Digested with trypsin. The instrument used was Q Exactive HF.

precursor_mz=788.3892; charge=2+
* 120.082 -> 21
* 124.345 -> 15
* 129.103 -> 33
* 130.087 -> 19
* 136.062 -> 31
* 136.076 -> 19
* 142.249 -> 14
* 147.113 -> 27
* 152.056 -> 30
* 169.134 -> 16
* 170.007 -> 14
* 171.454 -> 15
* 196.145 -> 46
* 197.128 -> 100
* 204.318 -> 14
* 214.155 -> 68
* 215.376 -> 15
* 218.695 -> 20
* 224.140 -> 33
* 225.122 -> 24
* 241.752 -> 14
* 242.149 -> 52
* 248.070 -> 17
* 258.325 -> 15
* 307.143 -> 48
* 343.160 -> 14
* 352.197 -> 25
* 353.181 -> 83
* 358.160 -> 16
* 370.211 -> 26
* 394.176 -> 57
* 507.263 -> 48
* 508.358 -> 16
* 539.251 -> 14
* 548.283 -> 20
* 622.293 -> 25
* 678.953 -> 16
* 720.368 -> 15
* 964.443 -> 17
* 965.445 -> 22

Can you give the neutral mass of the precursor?
The value is 1574.764 Da, the product of (m/z − 1.00728) and 2.

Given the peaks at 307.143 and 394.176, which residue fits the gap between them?
Here the gap is 87.033, a match for serine (S) with its residue mass of 87.032.

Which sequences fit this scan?
QLQIEDLNDLSC[Carbamidomethyl]K
Match probability: 99%

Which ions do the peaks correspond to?
y1-H2O = 129.103; y1-NH3 = 130.087; y1 = 147.113; a2 = 214.155; b2-H2O = 224.140; b2-NH3 = 225.122; b2 = 242.149; internal SC[Carbamidomethyl] = 248.070; y2 = 307.143; internal DLN = 343.160; b3-H2O = 352.197; b3-NH3 = 353.181; internal IED = 358.160; b3 = 370.211; y3 = 394.176; y4 = 507.263; y5 = 622.293; y8 = 964.443

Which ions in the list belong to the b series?
b2 and b3.

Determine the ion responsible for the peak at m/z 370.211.
Identity of m/z 370.211: b3 - the first 3 residues (QLQ), charge 1+.

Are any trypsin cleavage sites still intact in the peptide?
Zero.